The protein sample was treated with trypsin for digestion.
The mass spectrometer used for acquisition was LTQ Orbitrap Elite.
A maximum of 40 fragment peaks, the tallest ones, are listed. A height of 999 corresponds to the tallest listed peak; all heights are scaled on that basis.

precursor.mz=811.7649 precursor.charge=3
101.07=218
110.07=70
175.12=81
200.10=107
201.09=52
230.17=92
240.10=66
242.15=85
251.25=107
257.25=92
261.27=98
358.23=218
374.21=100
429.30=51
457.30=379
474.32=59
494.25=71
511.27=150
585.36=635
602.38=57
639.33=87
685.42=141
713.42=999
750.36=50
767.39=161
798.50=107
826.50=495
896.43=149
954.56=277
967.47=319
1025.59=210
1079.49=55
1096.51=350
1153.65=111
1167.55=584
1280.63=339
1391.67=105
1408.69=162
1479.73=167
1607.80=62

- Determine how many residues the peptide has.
  A total of 19 residues.

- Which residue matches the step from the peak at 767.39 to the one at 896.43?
  The interval measures 129.04 and matches glutamate (E), residue mass 129.04.

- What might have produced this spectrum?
  [TMT6plex]-QVQQLQAQLAEAEQQHAQR (0.99)

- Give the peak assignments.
  b4 at 713.42, b3 at 585.36, y10 at 1167.55, b5 at 826.50, b2 at 457.30, y9 at 1096.51, y11 at 1280.63, y8 at 967.47, b6 at 954.56, b1 at 358.23, b7 at 1025.59, y13 at 1479.73, y12 at 1408.69, y6 at 767.39, y4 at 511.27, y7 at 896.43, a4 at 685.42, b8 at 1153.65, int. QA at 200.10, a5 at 798.50, y12-NH3 at 1391.67, y3 at 374.21, whole tag at 230.17, y5 at 639.33, int. QL at 242.15, y1 at 175.12, y4-NH3 at 494.25, imm H at 110.07, y14 at 1607.80, y9-NH3 at 1079.49, int. AE at 201.09, a2 at 429.30, y6-NH3 at 750.36

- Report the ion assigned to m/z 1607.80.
  m/z 1607.80 is y14: the last 14 residues (QAQLAEAEQQHAQR), charge 1+.

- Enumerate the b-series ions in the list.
  b1, b2, b3, b4, b5, b6, b7 and b8.